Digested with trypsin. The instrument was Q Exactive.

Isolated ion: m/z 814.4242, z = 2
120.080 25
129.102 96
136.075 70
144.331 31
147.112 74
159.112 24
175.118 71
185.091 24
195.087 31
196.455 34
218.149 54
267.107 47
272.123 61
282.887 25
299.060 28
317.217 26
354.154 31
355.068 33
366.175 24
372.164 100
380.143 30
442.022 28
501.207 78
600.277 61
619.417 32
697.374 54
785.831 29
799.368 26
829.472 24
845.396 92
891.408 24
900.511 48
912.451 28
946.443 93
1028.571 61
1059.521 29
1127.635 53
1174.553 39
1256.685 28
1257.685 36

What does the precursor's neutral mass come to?
Taking the proton mass 1.00728 off the m/z and then multiplying by 2 gives 1626.834 Da.

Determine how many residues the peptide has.
It contains 15 residues.

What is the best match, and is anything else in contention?
1. YAHEVQALQAAEVAK (confidence 0.99)

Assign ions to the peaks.
129.102 [y1-18], 136.075 [imm Y], 147.112 [y1], 218.149 [y2], 267.107 [int(HE)], 272.123 [int(AAE)], 317.217 [y3], 354.154 [b3-18], 366.175 [int(HEV)], 372.164 [b3], 501.207 [b4], 600.277 [b5], 697.374 [y13^2], 799.368 [b7], 829.472 [y8], 900.511 [y9], 912.451 [b8], 1028.571 [y10], 1127.635 [y11], 1256.685 [y12], 1257.685 [y12+i]
Further peaks fit a co-eluting peptide: STTYDITPEETVDR (2+, m/z 813.88): 175.118 [y1], 845.396 [y7], 946.443 [y8], 1059.521 [y9], 1174.553 [y10]